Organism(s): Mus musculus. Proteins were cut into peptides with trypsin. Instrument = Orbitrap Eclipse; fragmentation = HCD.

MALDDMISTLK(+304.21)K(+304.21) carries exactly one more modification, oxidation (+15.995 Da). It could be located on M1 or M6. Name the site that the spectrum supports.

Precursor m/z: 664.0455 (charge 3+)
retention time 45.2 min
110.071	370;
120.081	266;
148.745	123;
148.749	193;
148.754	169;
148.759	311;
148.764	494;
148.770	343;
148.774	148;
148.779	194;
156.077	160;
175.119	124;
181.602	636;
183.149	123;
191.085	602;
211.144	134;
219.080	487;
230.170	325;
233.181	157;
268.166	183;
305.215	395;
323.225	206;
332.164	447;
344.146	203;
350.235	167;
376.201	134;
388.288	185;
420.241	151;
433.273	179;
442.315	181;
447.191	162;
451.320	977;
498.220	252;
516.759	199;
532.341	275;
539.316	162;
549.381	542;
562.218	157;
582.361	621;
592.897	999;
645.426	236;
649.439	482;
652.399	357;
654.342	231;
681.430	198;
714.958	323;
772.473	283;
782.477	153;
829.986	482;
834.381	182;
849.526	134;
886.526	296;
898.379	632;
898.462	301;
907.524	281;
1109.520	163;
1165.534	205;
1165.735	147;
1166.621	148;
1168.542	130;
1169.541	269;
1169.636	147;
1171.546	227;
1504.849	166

The modification is assigned to M1: M(+15.99)ALDDMISTLK(+304.21)K(+304.21). Ion(s) b2 at 219.080, b3 at 332.164 and y9^2 at 829.986: match for M1, no match for M6.

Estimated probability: 99%
What each peak is:
a2 191.085
b2 219.080
b3-CH4SO 268.166
whole tag 305.215
b3 332.164
int. LDD 344.146
y2^2 442.315
b4 447.191
y1 451.320
b5-CH4SO 498.220
y4^2 549.381
b5 562.218
y5^2 592.897
y6^2 649.439
y7^2 714.958
y8^2 772.473
y9^2 829.986
y10^2 886.526